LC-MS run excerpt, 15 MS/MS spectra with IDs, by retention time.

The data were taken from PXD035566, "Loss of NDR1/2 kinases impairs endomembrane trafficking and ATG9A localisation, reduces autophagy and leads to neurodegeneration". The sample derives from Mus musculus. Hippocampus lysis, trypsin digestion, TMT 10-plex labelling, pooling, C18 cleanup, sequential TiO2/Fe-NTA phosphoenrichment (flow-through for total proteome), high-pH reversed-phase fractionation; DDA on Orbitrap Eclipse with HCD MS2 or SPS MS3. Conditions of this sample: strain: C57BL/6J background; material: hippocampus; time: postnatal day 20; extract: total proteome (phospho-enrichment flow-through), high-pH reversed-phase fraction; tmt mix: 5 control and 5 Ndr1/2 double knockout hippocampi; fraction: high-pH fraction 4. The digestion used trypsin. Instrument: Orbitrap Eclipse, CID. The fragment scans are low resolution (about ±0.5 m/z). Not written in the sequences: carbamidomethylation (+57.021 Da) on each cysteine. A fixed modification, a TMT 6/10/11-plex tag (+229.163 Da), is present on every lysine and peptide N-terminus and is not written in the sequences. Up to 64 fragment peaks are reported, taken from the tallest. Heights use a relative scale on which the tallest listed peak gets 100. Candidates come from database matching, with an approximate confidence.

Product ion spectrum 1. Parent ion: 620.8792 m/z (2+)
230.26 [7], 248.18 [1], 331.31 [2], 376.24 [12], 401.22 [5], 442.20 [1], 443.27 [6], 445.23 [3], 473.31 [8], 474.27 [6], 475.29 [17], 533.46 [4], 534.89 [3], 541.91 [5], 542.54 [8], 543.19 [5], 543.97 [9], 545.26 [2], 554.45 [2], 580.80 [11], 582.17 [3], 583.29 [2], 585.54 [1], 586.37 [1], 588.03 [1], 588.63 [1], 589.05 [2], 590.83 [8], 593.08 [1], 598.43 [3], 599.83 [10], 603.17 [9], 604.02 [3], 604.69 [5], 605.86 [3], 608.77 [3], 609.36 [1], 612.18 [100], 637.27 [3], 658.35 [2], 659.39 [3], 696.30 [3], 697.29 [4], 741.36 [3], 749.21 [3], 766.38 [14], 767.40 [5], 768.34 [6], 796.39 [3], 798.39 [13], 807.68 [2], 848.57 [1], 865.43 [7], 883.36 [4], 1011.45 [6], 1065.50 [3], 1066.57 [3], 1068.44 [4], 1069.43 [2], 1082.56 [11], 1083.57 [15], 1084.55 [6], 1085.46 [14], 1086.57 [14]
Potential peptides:
1. GRGHEVK 98%
Bonds covered: 5 of 6
Fragment matches: prec-H2O 2+ at 612.18 | y2 at 475.29 | b5 at 766.38 | y5 at 798.39 | y1 at 376.24 | b6 at 865.43 | b2 at 443.27 | b5 13C at 767.40 | b4 at 637.27 | y4 at 741.36

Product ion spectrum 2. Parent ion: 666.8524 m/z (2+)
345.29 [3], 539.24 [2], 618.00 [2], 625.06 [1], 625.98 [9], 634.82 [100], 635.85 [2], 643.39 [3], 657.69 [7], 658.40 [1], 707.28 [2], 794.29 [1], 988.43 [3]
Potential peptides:
1. DGHSPM[Oxidation]SK 90%
Bonds covered: 3 of 7
Fragment matches: b4 at 625.98 | prec-H2O 2+ at 657.69 | y7 at 988.43 | y4 at 707.28 | b3 at 539.24

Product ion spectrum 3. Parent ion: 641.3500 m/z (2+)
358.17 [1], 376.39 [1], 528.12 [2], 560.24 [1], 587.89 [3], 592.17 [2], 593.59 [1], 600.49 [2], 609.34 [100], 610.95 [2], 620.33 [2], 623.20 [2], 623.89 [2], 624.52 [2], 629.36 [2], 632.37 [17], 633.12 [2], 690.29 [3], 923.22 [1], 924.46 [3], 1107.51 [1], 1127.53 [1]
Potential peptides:
1. SM[Oxidation]QPPAHLR 90%
Bonds covered: 2 of 8
Fragment matches: prec-H2O 2+ at 632.37 | y6 at 690.29 | prec-NH3 2+ at 633.12 | b8 at 1107.51

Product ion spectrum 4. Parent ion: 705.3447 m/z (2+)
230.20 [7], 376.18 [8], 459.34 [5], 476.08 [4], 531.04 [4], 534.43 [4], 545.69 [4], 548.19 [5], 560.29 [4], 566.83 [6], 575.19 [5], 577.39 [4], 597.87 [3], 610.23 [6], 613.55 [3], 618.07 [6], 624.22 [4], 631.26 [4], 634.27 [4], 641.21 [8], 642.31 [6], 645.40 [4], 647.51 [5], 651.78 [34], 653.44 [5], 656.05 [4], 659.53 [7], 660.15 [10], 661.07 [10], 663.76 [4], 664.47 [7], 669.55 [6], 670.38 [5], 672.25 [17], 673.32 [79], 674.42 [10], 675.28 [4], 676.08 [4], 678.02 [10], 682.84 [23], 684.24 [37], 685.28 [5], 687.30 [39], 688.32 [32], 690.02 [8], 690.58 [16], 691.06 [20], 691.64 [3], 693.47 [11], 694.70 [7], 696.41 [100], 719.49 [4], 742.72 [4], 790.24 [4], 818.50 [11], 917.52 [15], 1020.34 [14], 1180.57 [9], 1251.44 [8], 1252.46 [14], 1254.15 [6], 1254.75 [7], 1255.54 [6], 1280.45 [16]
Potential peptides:
1. CGSANVVSCAR 98%
Bonds covered: 4 of 10
Fragment matches: prec-H2O 2+ at 696.41 | b7 at 917.52 | y10 at 1020.34 | b6 at 818.50 | y5-NH3 at 575.19 | y4-NH3 at 476.08 | b5 at 719.49 | a4 at 577.39

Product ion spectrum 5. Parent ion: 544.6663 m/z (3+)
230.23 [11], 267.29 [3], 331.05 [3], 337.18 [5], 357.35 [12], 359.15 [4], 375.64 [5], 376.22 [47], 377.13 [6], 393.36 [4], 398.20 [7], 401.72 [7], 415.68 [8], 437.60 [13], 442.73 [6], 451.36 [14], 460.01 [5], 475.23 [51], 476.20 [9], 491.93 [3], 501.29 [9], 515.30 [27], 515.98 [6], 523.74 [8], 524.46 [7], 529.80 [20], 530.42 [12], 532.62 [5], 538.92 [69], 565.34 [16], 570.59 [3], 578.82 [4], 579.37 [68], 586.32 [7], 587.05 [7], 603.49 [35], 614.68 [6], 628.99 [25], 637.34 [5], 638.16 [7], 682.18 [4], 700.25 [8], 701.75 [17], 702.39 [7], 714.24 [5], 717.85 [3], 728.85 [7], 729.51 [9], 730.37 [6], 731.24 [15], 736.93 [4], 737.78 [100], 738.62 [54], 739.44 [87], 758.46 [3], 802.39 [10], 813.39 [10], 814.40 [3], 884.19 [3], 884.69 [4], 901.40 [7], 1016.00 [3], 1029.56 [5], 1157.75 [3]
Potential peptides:
1. ERTTIAQQVK 99%
Bonds covered: 6 of 9
Fragment matches: prec-H2O 3+ at 538.92 | b8 2+ at 579.37 | y2 at 475.23 | y1 at 376.22 | y3 at 603.49 | b2 or b7 2+ at 515.30 | b9 2+ at 628.99 | y4 at 731.24 | b6 2+ at 451.36 | y5 at 802.39 | b5-NH3 at 813.39 | y2 13C at 476.20 | b4-NH3 at 700.25 | b5 2+ at 415.68 | b6 at 901.40 | y5 2+ at 401.72 | y3-NH3 at 586.32 | y1 13C at 377.13 | y9 2+ at 637.34 | b7 at 1029.56 | a1 at 331.05 | b5-NH3 13C at 814.40 | b8 at 1157.75

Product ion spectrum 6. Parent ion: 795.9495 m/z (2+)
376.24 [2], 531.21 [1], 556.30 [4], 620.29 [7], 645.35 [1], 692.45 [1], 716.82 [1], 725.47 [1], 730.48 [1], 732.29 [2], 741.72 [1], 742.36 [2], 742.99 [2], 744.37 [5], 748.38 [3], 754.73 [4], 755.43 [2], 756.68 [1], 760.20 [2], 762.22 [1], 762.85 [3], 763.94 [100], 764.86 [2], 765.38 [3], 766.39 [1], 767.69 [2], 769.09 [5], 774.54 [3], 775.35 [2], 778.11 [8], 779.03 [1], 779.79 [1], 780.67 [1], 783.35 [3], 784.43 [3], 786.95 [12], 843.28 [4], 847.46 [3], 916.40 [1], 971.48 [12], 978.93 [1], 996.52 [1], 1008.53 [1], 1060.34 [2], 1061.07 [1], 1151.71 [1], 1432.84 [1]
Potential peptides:
1. ATENVVQPM[Oxidation]K 99%
Bonds covered: 4 of 9
Fragment matches: prec-H2O 2+ at 786.95 | b7 at 971.48 | y3 at 620.29 | b5 at 744.37 | y4 at 748.38 | y5 at 847.46 | y1 at 376.24

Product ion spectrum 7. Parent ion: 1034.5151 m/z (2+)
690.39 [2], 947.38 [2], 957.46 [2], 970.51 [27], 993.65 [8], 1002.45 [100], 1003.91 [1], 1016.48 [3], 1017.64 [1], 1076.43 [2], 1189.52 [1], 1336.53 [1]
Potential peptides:
1. HM[Oxidation]M[Oxidation]AFIEQEANEK 90%
Bonds covered: 1 of 12
Fragment matches: y4 at 690.39

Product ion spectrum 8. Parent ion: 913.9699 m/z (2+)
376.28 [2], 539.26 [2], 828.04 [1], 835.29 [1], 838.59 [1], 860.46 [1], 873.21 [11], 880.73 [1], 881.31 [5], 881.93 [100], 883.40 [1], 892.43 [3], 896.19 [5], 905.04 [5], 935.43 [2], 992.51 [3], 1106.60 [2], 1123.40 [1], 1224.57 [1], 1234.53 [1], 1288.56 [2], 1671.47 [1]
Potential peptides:
1. SM[Oxidation]EQNGPGLEYK 90%
Bonds covered: 5 of 11
Fragment matches: prec-H2O 2+ at 905.04 | b6 at 892.43 | y7 at 992.51 | y6 at 935.43 | b10 at 1288.56 | y2 at 539.26 | y8 at 1106.60 | y1 at 376.28 | b5 at 835.29

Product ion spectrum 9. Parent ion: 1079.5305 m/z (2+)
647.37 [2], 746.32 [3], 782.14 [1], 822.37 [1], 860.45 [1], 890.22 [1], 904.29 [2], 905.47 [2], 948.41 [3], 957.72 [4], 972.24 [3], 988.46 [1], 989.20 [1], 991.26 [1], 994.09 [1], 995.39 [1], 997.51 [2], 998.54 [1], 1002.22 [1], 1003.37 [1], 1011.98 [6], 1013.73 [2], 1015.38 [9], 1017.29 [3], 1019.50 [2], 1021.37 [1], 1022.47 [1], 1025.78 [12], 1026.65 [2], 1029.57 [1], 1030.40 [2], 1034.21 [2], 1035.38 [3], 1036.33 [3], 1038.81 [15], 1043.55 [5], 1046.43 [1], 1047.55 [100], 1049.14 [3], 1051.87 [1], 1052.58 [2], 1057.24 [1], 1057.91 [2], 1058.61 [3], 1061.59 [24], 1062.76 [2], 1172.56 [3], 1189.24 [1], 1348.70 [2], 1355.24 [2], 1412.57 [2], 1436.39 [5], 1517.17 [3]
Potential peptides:
1. CSGLVNQSNM[Oxidation]YGQVTVR 90%
Bonds covered: 2 of 16
Fragment matches: a8 at 1047.55 | b5 at 746.32 | b9-NH3 at 1172.56 | b8-NH3 at 1058.61 | b4 at 647.37

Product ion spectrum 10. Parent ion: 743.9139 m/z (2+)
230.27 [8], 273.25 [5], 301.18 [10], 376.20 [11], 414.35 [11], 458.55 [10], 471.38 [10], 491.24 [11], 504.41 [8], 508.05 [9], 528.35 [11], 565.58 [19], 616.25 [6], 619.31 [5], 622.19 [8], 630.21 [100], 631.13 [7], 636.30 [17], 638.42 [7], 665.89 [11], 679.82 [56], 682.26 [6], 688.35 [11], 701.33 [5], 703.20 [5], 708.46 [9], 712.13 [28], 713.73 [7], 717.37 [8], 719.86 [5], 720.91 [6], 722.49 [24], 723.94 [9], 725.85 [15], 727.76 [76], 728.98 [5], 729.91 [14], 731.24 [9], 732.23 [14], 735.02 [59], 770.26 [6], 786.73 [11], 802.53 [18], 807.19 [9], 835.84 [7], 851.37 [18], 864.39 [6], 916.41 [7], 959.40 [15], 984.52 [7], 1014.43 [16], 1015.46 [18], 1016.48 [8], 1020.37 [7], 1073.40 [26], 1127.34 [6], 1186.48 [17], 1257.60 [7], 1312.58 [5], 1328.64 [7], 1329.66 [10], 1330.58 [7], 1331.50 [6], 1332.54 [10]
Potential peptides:
1. ALGGPPEYLGQR 99%
Bonds covered: 7 of 11
Fragment matches: prec-H2O 2+ at 735.02 | y10 at 1073.40 | b6 at 722.49 | b7 at 851.37 | y5 at 636.30 | y11 at 1186.48 | b8 at 1014.43 | y8 at 959.40 | b4 or y10-H2O 2+ at 528.35 | b1 at 301.18 | y8-H2O 2+ or b3 at 471.38 | y5-NH3 at 619.31 | b11 at 1312.58 | a1 at 273.25

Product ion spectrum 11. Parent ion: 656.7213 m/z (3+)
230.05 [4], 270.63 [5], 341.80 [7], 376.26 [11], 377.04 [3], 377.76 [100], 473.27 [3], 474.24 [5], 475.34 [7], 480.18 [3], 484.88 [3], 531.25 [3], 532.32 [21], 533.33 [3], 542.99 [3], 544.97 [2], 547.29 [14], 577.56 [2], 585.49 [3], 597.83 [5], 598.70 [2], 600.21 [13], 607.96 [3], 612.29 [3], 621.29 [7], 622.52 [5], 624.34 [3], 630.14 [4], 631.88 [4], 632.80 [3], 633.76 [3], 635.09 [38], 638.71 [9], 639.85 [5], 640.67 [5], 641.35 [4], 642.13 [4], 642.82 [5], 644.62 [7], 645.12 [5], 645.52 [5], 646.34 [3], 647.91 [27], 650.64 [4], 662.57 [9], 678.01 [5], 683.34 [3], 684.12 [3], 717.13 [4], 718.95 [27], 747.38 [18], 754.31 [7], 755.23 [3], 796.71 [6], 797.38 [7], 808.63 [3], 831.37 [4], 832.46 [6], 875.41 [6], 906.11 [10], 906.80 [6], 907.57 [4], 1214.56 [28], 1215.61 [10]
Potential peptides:
1. GPRVDPLETELGVK 99%
Bonds covered: 7 of 13
Fragment matches: b5 2+ at 377.76 | y9 at 1214.56 | b11 2+ at 718.95 | y3 at 532.32 | b12 2+ at 747.38 | b8 2+ at 547.29 | y1 at 376.26 | y9 13C at 1215.61 | b10 2+ at 662.57 | b4-H2O at 621.29 | y2 at 475.34 | b5 at 754.31 | y6 at 875.41 | b9 2+ at 597.83 | y3 13C at 533.33 | y9 2+ at 607.96 | b5 13C at 755.23

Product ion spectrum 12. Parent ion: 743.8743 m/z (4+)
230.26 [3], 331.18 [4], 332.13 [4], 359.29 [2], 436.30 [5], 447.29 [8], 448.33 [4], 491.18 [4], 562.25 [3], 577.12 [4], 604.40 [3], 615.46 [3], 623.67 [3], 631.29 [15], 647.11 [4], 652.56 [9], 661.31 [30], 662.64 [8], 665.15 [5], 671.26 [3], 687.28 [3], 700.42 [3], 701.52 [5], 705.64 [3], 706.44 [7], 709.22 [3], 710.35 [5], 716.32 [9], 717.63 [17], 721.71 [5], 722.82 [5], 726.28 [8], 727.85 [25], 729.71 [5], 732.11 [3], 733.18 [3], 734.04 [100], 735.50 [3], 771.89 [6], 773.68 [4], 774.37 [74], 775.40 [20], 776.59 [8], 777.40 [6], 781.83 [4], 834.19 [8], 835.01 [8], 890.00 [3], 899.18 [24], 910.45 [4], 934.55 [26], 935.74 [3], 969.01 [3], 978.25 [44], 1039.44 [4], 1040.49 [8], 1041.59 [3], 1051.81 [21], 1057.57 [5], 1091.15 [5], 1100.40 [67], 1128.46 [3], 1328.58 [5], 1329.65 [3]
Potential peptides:
1. TCIGLPFSAEDAAHVQDHYTLLER 99%
Bonds covered: 11 of 23
Fragment matches: y19 3+ at 734.04 | b5 at 774.37 | y19 2+ at 1100.40 | y17 2+ at 978.25 | b4 at 661.31 | y16 2+ at 934.55 | y19-H2O 3+ at 727.85 | y15 2+ at 899.18 | y18 2+ at 1051.81 | b5 13C at 775.40 | y5 at 631.29 | y17 3+ at 652.56 | y14 2+ at 834.19 | b2 at 491.18 | b1 at 331.18 | b3 at 604.40

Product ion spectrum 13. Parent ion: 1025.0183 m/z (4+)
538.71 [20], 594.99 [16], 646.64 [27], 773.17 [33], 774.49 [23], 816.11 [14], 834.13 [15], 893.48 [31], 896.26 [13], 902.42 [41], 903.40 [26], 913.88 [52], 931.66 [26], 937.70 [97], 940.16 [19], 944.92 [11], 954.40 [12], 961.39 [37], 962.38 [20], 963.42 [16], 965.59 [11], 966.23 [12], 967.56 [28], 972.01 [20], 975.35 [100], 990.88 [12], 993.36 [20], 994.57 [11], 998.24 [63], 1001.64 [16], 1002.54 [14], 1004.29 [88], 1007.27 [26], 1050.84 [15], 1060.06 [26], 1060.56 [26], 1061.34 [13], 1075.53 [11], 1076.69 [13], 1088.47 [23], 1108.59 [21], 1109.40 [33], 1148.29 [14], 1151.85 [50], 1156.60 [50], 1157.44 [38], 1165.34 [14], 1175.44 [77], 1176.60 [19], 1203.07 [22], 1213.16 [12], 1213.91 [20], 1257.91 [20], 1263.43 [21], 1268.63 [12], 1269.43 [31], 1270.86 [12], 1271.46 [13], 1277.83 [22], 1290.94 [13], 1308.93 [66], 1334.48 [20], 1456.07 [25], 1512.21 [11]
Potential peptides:
1. YSPGSLQILDQLQLPEHCHYEALSSVQQASEAIR 90%
Bonds covered: 9 of 33
Fragment matches: y17 2+ at 975.35 | y11 at 1175.44 | y20 2+ at 1156.60 | y8 at 902.42 | y8 13C at 903.40 | y10 at 1088.47 | y7 at 774.49 | y11 13C at 1176.60 | y9 at 1001.64 | y21 2+ at 1213.16 | y26 2+ at 1512.21 | b8 at 1075.53

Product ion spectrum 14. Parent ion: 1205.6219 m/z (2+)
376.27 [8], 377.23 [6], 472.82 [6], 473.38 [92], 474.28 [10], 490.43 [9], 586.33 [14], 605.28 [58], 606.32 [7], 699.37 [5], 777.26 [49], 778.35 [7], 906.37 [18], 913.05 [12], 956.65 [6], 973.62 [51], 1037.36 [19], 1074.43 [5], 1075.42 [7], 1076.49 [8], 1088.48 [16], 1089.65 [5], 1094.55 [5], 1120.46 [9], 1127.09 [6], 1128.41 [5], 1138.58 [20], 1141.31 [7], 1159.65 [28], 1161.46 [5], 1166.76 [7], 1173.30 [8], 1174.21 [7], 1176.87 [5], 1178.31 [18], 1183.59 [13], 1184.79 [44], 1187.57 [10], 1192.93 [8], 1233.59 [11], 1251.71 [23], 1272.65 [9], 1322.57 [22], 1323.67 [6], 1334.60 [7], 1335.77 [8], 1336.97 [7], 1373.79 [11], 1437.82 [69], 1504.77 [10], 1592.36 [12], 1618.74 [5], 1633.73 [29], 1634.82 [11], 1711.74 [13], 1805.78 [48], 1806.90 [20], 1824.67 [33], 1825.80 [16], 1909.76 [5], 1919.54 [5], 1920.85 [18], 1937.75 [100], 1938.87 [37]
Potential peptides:
1. FLDGDEMTLADCNLLPK 99%
Bonds covered: 13 of 16
Fragment matches: b15 at 1937.75 | y2 at 473.38 | b11 at 1437.82 | b3 at 605.28 | y6 at 973.62 | b5 at 777.26 | y14 at 1805.78 | b15 13C at 1938.87 | b14 at 1824.67 | y12 at 1633.73 | y8 at 1159.65 | b9 at 1251.71 | b10 at 1322.57 | y14 13C at 1806.90 | b8 at 1138.58 | b7 at 1037.36 | b6 at 906.37 | y15 at 1920.85 | b14 13C at 1825.80 | y7 at 1088.48 | y3 at 586.33 | b13 at 1711.74 | y10 at 1373.79 | y12 13C at 1634.82 | b9-H2O at 1233.59 | y11 at 1504.77 | y2 13C at 474.28 | b8-H2O at 1120.46 | b2 at 490.43 | y9 at 1272.65 | y1 at 376.27 | b5 13C at 778.35 | b3 13C at 606.32 | b10 13C at 1323.67 | y6-NH3 at 956.65 | y7 13C at 1089.65 | a15 at 1909.76 | y4 at 699.37

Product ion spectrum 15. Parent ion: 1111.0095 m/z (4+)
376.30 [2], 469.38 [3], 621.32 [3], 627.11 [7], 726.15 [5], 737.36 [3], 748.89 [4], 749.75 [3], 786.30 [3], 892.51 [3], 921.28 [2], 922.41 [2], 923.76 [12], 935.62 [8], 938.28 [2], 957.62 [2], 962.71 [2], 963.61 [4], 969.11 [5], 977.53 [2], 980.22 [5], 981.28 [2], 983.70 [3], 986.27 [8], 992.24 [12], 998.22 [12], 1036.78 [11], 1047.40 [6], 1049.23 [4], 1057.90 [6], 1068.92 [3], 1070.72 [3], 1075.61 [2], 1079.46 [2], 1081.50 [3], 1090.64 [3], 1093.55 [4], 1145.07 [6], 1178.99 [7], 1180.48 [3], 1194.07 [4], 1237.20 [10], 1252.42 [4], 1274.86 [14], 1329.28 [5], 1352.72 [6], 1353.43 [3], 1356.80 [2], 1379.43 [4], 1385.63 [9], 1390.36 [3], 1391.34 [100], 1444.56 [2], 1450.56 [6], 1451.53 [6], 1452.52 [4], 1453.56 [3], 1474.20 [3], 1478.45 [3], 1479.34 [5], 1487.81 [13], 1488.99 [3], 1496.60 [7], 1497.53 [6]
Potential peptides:
1. RYCLDSLDEDSFDIIHFFGNETSPGGNDFEIYADPR 90%
Bonds covered: 5 of 35
Fragment matches: b13 2+ at 923.76 | b23 3+ at 998.22 | b15 2+ at 1036.78 | b10 at 1496.60 | b10 13C at 1497.53 | y13 13C at 1451.53 | y13 at 1450.56 | y5 at 621.32